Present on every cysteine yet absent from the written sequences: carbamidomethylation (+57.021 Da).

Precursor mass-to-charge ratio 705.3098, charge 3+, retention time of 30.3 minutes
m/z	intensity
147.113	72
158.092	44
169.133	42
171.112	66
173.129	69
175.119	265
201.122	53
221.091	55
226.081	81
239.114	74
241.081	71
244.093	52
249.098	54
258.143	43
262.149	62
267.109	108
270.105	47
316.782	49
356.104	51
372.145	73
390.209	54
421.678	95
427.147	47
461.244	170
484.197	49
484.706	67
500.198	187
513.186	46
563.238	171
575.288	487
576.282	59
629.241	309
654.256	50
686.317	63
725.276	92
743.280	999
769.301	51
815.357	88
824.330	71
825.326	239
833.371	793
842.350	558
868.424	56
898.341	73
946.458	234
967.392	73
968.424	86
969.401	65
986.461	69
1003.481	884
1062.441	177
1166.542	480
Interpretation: (ac)-M(ox)ATDEENVYGLEENAQSR (0.90)
Theoretical neutral mass: 2112.8906 Da
Share of listed intensity explained: 47%
Bond coverage: 9 of 17
Taxon: Homo sapiens
Precursor neutral mass: 2112.908 Da
Order not shown by the fragments: M1-V8
Marked peaks:
- 175.119: y1
- 262.149: y2
- 390.209: y3
- 461.244: y4
- 575.288: y5
- 833.371: y7
- 946.458: y8
- 1003.481: y9
- 1166.542: y10
- 158.092: y1-NH3
- 686.317: y6-H2O
- 815.357: y7-H2O
- 986.461: y9-NH3
- 171.112: internal GL
- 221.091: internal YG
- 226.081: internal EN-H2O
- 244.093: internal EN

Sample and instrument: The sample is from Homo sapiens. Proteomic study of a single rheumatoid arthritis patient with inadequate response to DMARDs, sampled before and after 4 months of IL6 receptor inhibition with tocilizumab. Five leukocyte populations (CD14, CD4, CD8, CD19, CD56) were isolated by positive enrichment and profiled, with three replicate runs per population and time point. Experimental condition: clinical group: rheumatoid arthritis; material: CD19+ B cells; treatment: tocilizumab; time: 4 months; method: LC-MS/MS Q Exactive. The sample was digested using trypsin. Frag. method: HCD.